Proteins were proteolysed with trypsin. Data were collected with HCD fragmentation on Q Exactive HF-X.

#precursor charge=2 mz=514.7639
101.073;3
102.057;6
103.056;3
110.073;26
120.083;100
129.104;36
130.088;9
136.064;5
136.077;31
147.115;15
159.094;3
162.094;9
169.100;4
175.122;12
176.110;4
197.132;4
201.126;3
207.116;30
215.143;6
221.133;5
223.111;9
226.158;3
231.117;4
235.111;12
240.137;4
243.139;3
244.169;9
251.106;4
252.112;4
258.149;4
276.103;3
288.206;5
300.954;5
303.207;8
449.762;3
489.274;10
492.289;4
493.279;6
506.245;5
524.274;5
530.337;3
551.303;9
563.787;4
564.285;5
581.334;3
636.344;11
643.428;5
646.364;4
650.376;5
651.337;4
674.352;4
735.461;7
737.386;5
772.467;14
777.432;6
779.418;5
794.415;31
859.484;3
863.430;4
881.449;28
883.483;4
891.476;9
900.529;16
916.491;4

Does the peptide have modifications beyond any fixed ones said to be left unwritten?
No, there is none to report.

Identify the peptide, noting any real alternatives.
FSGTFGEGVK
Probability correct: 99%

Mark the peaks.
120.083 imm F
129.104 y_1-H2O
794.415 y_8
207.116 a_2
881.449 y_9
147.115 y_1
235.111 b_2
636.344 y_6
489.274 y_5
130.088 y_1-NH3
303.207 y_3
102.057 imm E
506.245 prec-NH3^2
737.386 y_7
863.430 y_9-H2O